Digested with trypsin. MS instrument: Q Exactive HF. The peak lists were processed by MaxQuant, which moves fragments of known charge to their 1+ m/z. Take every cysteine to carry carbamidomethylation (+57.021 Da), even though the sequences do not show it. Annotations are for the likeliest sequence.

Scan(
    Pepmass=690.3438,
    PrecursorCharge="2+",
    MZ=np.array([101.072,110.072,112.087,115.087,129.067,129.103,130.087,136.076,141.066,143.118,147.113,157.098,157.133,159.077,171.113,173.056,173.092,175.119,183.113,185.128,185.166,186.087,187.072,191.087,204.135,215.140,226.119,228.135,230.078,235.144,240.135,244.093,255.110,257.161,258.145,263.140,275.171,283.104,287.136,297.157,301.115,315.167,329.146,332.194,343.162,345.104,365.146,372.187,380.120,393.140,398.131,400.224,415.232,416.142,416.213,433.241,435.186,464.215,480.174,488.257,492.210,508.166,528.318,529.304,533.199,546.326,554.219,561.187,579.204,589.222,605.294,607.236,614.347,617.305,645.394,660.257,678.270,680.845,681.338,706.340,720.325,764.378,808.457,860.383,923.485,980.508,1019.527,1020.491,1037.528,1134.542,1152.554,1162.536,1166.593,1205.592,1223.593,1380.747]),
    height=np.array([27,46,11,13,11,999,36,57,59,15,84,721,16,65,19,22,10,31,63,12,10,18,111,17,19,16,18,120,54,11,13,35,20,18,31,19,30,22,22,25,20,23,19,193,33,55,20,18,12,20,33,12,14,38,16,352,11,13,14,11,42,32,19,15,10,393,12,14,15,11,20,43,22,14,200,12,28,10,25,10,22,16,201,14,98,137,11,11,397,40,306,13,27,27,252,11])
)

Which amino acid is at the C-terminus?
Lysine, K.

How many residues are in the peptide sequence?
Residue count: 14.

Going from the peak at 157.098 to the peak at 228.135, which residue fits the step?
The gap equals 71.037 and corresponds to alanine (A), which has a residue mass of 71.037.

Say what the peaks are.
  147.113 y1 +K
  275.171 y2 +Q
  332.194 y3 +G
  433.241 y4 +T
  546.326 y5 +L
  645.394 y6 +V
  808.457 y7 +Y
  923.485 y8 +D
  980.508 y9 +G
  1037.528 y10 +G
  1152.554 y11 +D
  1223.593 y12 +A
  157.098 b2 +GV
  228.135 b3 +A
  343.162 b4 +D
  130.087 y1-17
  257.161 y2-18
  258.145 y2-17
  315.167 y3-17
  415.232 y4-18
  416.213 y4-17
  528.318 y5-18
  529.304 y5-17
  1019.527 y10-18
  1134.542 y11-18
  1205.592 y12-18
  554.219 b7-18
  129.103 a2
  681.338 precursor-18^2
  141.066 int TG-18
  143.118 int VA-28
  159.077 int TG
  171.113 int VA
  173.056 int DG
  186.087 int GQ
  187.072 int AD
  215.140 int LT
  230.078 int DGG
  235.144 int YV-28
  244.093 int ADG
  263.140 int YV
  287.136 int TGQ
  301.115 int ADGG
  345.104 int DGGD
  393.140 int GGDY
  435.186 int GDYV
  101.072 Q immonium
  136.076 Y immonium

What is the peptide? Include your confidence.
#1 GVADGGDYVLTGQK - 99%

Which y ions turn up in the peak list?
y1, y2, y3, y4, y5, y6, y7, y8, y9, y10, y11 and y12.

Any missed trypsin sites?
No.

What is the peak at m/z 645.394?
The peak at m/z 645.394 comes from y6, that is, the last 6 residues (VLTGQK), charge 1+.